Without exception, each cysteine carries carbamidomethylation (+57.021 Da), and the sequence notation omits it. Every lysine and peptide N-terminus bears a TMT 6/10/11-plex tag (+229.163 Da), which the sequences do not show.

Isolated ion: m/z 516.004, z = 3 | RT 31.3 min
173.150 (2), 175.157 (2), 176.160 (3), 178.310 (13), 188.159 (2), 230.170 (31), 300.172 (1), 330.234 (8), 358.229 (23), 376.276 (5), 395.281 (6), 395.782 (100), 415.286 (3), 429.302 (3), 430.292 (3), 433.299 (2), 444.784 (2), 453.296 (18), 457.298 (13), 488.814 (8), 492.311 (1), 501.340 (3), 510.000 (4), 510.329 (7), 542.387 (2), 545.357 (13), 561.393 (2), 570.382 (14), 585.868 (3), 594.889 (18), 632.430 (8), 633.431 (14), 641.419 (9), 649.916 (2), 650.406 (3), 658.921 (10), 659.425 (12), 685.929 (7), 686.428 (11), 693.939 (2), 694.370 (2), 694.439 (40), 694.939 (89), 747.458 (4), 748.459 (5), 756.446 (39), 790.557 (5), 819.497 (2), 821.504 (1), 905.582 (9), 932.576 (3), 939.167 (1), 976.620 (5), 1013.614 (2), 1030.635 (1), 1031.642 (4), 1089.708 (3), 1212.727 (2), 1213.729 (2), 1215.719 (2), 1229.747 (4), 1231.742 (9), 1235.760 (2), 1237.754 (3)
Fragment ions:
- 230.170: cleaved tag
- 330.234: a1+
- 358.229: b1+
- 376.276: y1+
- 395.782: y3++
- 415.286: GK internal
- 429.302: a2+
- 444.784: y4-NH3++
- 453.296: y4++
- 457.298: b2+
- 488.814: y5++
- 510.000: parent-H2O+++
- 510.329: parent-NH3+++
- 542.387: a3+
- 545.357: y6++
- 570.382: b3+
- 585.868: b7++
- 594.889: y7++
- 641.419: b4+
- 756.446: b5+
- 790.557: y3+
- 905.582: y4+
- 976.620: y5+
- 1089.708: y6+
Possible peptides: {"QVLAN[+0.9840]GKK": "secure"}
PTMs: deamidation on N5
Elemental formula: C61[13C]12H127N14[15N]3O18
Share of listed intensity explained: 54%
Backbone bonds with an ion: 6 of 7
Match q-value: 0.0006
Neutral mass: 1544.990 Da
Stretches of unproven order: G6-K7

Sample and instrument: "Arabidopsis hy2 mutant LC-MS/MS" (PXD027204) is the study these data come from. The material is from Arabidopsis thaliana. Recorded for this sample: strain: Col-4; material: seedlings; genotype: wild type; medium: half-strength Murashige and Skoog, 1% sucrose, agar; fraction: 5. The peptides result from digestion with trypsin. Instrument: Orbitrap Fusion Lumos; fragmentation: HCD.